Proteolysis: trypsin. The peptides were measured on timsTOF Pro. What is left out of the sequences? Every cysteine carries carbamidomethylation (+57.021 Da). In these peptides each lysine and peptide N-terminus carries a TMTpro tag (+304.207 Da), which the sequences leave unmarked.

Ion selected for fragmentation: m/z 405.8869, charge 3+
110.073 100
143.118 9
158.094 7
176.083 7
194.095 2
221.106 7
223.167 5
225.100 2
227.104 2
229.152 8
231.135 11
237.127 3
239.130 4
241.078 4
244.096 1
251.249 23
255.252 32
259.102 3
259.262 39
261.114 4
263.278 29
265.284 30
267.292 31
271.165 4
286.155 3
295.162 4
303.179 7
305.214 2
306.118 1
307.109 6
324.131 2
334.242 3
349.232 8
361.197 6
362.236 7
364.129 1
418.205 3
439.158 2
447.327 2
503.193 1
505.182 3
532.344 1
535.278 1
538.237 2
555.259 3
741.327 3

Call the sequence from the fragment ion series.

The precursor, m/z 405.8869 with charge state 3+, has neutral mass 1214.639 Da.

The y series goes from the C-terminus, and its starting value is water plus a proton (19.018):
y2 303.179: +284.161 = a gap that may be Q + R (this step gives no order)
y3 418.205: +115.026 = D
y4 555.259: +137.054 = H
y 741.327: +186.068 = a gap that may be W, or A + D, or E + G (this step gives no order)
Going from the last y ion to the whole peptide (MH+): 474.32 = a gap that may be A + V, or G + L/I, after taking off the terminal +304.21 (this step gives no order)

The b series is read from the N-terminus and starts from a proton (1.007):
b1 362.236: +361.229 = G with the terminal +304.21
b3 532.344: +170.108 = a gap that may be A + V, or G + L/I (this step gives no order)

Between the cleavages of b 362.236 and y 741.327, by the precursor mass: 113.09 = L/I
Between the cleavages of b 532.344 and y 741.327, by the precursor mass: 57.02 = G
Between the cleavages of b 532.344 and y 555.259, by the precursor mass: 129.05 = E

Putting the steps together: GLGEHD(284.161 Da). This is not a full sequence. Read L as L or I.

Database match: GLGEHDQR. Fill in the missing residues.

- QR: calculated 284.160, observed 284.161
The peptide's calculated mass is 1214.633 Da.

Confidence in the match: confident, 99%
Peak labels:
303.179 → y(2) +QR
418.205 → y(3) +D
555.259 → y(4) +H
741.327 → y(6) +GE
362.236 → b(1) +G
532.344 → b(3) +LG
158.094 → y(1)-NH3
286.155 → y(2)-NH3
538.237 → y(4)-NH3
334.242 → a(1)
447.327 → a(2)
306.118 → int(GEH-H2O)
324.131 → int(GEH)
439.158 → int(GEHD)
110.073 → immonium H
305.214 → cleaved tag